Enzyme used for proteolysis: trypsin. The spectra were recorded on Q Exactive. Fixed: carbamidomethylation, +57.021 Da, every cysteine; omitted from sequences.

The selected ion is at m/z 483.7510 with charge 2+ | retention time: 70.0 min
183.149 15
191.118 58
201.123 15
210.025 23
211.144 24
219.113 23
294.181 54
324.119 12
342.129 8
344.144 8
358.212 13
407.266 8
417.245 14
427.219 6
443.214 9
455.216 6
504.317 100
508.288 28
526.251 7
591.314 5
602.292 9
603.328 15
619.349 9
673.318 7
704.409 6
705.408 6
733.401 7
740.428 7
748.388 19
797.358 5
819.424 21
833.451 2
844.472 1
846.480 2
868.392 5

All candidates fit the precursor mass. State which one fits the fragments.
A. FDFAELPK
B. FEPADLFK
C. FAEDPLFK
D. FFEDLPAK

C, which is FAEDPLFK. Matched b and y ions: 2 for A, 4 for B, 8 for C and 1 for D.

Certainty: high, 99%
Identified fragments:
  183.149 PL-CO internal
  191.118 a2
  211.144 PL internal
  219.113 b2
  294.181 y2
  324.119 EDP-H2O internal
  342.129 EDP internal
  358.212 PLF internal
  407.266 y3
  455.216 EDPL internal
  504.317 y4
  619.349 y5
  673.318 b6
  748.388 y6
  819.424 y7